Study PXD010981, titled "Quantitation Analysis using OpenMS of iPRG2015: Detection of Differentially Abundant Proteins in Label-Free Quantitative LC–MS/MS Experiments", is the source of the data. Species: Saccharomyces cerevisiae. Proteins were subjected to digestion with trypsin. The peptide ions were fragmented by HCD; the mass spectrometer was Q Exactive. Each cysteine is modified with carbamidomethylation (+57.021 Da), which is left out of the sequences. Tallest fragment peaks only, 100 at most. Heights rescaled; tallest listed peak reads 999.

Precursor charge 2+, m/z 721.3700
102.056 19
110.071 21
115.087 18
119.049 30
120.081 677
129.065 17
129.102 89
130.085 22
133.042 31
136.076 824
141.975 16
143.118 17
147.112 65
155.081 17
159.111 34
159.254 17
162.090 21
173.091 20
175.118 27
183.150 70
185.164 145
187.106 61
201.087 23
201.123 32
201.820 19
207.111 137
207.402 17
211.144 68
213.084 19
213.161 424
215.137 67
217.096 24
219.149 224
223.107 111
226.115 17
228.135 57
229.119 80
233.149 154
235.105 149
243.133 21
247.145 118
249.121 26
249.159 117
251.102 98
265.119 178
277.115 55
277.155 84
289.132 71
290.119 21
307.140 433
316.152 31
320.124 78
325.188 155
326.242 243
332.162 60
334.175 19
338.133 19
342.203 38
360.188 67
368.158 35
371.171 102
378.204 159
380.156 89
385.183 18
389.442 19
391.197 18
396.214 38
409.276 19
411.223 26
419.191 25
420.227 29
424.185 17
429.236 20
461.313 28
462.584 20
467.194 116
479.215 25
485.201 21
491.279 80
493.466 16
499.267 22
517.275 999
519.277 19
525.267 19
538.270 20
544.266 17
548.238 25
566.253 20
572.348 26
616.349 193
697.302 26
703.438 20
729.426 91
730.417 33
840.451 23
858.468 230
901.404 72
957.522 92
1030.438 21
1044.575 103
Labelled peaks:
- 147.112: y1
- 307.140: y2
- 420.227: y3
- 517.275: y4
- 616.349: y5
- 729.426: y6
- 858.468: y7
- 957.522: y8
- 1044.575: y9
- 235.105: b2
- 485.201: b4
- 129.102: y1-H2O
- 130.085: y1-NH3
- 289.132: y2-H2O
- 290.119: y2-NH3
- 499.267: y4-H2O
- 840.451: y7-H2O
- 217.096: b2-H2O
- 380.156: b3-H2O
- 467.194: b4-H2O
- 566.253: b5-H2O
- 207.111: a2
- 159.111: internal SV-CO
- 183.150: internal PI-CO
- 185.164: internal IV-CO
- 187.106: internal SV
- 201.123: internal VE-CO
- 211.144: internal PI
- 213.161: internal IV
- 215.137: internal EI-CO
- 223.107: internal SY-CO
- 229.119: internal VE
- 243.133: internal EI
- 251.102: internal SY
- 320.124: internal SYS-H2O
- 338.133: internal SYS
- 371.171: internal PIC
- 102.056: Imm-E
- 120.081: Imm-F
- 133.042: Imm-C(cam)
- 136.076: Imm-Y
Best candidate: FSYSVEIVPICK (0.99)
Molecular formula: C67H104N14O19S | Precursor mass error: -4.7 ppm | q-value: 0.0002 | Protein match: 60S ribosomal export protein NMD3 (NMD3, P38861) | Species: Saccharomyces cerevisiae | Precursor neutral mass: 1440.725 Da